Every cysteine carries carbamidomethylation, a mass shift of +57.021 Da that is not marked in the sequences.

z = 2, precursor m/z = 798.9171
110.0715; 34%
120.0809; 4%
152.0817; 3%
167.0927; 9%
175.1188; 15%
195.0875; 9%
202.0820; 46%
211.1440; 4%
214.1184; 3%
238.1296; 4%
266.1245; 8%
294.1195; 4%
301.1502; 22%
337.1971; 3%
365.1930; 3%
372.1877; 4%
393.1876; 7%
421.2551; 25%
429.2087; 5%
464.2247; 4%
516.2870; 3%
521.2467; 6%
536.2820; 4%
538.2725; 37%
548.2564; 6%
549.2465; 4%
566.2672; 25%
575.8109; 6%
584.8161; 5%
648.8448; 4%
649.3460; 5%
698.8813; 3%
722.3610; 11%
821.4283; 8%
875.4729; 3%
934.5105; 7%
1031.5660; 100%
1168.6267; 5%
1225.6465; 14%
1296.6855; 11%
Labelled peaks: Imm-H at 110.0715; Imm-F at 120.0809; internal GH-CO at 167.0927; y1 at 175.1188; internal GH at 195.0875; b2 at 202.0820; internal PL at 211.1440; internal NV at 214.1184; internal AGH at 266.1245; b3 at 301.1502; internal VAGH at 365.1930; b4 at 372.1877; y3 at 421.2551; b5 at 429.2087; y8(2+) at 516.2870; y4 at 536.2820; a6 at 538.2725; b6-H2O at 548.2564; b6-NH3 at 549.2465; b6 at 566.2672; y9-H2O(2+) at 575.8109; y9(2+) at 584.8161; y11(2+) at 648.8448; y11(2+) 13C at 649.3460; y5 at 722.3610; y6 at 821.4283; b9 at 875.4729; y7 at 934.5105; y8 at 1031.5660; y9 at 1168.6267; y10 at 1225.6465; y11 at 1296.6855
Leading candidate: SNVAGHPLVWDFVR [confident, 99%]
Monoisotopic mass: 1595.8209 Da
Matched intensity: 93%
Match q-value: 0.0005
Measured neutral mass: 1595.820 Da
Termini: one end was not made by the enzyme
Order not fixed by the main ion series: S1-N2, F12-V13

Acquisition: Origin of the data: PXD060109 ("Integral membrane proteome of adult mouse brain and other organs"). The sample derives from Mus musculus. Sample conditions: genotype: wild type; material: intestine; extract: integral membrane fraction (carbonate-extracted); time: adult. Proteins were subjected to digestion with trypsin.